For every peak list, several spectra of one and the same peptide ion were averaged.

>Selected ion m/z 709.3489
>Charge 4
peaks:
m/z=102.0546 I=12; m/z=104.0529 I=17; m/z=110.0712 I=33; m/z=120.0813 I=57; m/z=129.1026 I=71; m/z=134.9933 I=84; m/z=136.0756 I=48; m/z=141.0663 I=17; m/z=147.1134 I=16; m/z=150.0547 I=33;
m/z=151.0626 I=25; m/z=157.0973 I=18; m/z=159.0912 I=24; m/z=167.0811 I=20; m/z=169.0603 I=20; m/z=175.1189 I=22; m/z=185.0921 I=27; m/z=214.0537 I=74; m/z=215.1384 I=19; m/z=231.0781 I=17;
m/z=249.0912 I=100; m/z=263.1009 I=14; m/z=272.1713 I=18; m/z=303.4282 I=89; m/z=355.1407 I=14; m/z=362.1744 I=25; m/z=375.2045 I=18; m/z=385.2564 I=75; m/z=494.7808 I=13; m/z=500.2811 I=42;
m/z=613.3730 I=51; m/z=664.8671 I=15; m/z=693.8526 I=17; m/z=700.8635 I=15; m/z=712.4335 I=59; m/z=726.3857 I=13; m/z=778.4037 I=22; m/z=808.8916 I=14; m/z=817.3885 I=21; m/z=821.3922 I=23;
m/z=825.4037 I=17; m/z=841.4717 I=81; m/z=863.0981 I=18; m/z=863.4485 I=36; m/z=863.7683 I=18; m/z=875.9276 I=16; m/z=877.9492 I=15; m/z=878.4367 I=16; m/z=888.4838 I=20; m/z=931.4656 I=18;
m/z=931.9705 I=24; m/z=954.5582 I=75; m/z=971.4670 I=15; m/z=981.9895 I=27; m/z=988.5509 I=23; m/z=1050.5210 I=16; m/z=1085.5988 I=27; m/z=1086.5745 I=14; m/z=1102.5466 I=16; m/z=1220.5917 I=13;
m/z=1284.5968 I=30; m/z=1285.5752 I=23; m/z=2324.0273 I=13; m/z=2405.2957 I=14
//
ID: TM[+15.9949]LFN[+0.9840]IHSLDW[+15.9949]DDKMLEVLDIPR (weak); TM[+15.9949]LFN[+0.9840]IHSLDWDDKM[+15.9949]LEVLDIPR (weak)
Assignments, assuming the first:
175.1189	y1
272.1713	y2
385.2564	y3
500.2811	y4
613.3730	y5
712.4335	y6
841.4717	y7
954.5582	y8
1085.5988	y9
664.8671	y11²⁺
249.0912	b2
362.1744	b3
817.3885	b20³⁺
185.0921	b2-CH4SO
231.0781	b2-H2O
263.1009	internal FN[+0.9840]
102.0546	E immonium
104.0529	M immonium
110.0712	H immonium
120.0813	F immonium
159.0912	W immonium

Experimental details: Biological source: Escherichia coli. Fragmentation = HCD.